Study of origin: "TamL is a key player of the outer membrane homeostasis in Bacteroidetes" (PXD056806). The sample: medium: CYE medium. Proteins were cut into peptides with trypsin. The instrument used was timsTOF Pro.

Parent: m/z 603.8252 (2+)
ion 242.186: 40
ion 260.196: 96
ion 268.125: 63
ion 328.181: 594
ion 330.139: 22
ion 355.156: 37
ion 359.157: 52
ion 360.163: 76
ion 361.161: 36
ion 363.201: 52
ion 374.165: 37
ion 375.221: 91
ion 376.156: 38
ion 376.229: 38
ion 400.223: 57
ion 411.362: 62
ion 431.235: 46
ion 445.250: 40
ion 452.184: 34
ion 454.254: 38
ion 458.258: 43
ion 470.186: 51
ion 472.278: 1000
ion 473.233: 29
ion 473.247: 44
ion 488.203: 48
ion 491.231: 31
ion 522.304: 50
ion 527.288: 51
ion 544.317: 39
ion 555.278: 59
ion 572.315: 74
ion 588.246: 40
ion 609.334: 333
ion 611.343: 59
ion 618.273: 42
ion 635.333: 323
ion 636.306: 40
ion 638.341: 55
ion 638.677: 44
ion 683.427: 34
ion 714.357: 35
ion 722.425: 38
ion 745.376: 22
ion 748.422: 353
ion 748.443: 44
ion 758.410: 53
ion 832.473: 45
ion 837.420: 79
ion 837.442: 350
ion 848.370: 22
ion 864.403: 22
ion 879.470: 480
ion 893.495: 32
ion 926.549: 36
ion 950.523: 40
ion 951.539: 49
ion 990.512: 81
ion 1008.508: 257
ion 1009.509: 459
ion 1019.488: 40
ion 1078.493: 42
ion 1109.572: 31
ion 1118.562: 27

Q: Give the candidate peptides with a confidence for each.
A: VVEMLYPDLK, probability 0.99

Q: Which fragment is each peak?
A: 260.196 is y_2, 375.221 is y_3, 472.278 is y_4, 635.333 is y_5, 748.422 is y_6, 879.470 is y_7, 1008.508 is y_8, 328.181 is b_3, 572.315 is b_5, 242.186 is y_2-H2O, 431.235 is y_7-H2O 2+, 990.512 is y_8-H2O, 544.317 is a_5

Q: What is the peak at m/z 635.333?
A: Ion y_5 is the peak at m/z 635.333: the last 5 residues (YPDLK), charge 1+.